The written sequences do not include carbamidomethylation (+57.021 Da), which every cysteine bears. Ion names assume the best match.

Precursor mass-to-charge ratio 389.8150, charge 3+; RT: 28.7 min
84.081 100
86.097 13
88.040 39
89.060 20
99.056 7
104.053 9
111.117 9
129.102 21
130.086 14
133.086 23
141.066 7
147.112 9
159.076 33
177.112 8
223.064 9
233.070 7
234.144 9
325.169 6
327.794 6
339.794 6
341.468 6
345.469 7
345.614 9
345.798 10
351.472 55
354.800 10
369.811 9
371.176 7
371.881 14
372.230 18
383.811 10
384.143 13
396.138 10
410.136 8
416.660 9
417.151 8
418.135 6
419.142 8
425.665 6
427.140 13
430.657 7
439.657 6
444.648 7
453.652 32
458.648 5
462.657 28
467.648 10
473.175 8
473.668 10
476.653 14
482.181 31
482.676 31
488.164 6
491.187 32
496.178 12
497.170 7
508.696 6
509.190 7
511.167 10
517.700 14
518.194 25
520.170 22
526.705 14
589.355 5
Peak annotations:
147.112  y(1) +K
234.144  y(2) +S
488.164  y(4) +SE[Cation:Ca]
425.665  y(7)²⁺ +QYA
491.187  y(8)²⁺ +M
327.794  y(8)³⁺
526.705  y(9)²⁺ +A
351.472  y(9)³⁺
129.102  y(1)-H2O
130.086  y(1)-NH3
416.660  y(7)-H2O²⁺
417.151  y(7)-NH3²⁺
482.181  y(8)-H2O²⁺
482.676  y(8)-NH3²⁺
517.700  y(9)-H2O²⁺
518.194  y(9)-NH3²⁺
88.040  a(1)
159.076  a(2)
383.811  p-H2O³⁺
384.143  p-NH3³⁺
84.081  K-NH3 immonium
104.053  M immonium
Candidates: {"DAMQYASESK plus a calcium ion in place of two protons (+37.947 Da), site not determined": "very likely"}

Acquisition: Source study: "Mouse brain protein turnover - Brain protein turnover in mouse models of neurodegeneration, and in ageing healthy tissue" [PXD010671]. Origin (species): Mus musculus. The study combines metabolic labelling of live mice with heavy lysine (K6) and proteomic profiling to measure protein turnover and abundance in brain and spinal cord. Mouse models of neurodegeneration (TgCRND8, App NL-F knockin, SOD1-G93A) at presymptomatic and symptomatic ages are compared with age-matched wild-type mice, and ageing wild-type mice are also compared. Recorded for this sample: medium: heavy lysine (13C6-lysine) diet. The peptides result from digestion with trypsin. The peptide ions were fragmented by HCD; the mass spectrometer was Q Exactive.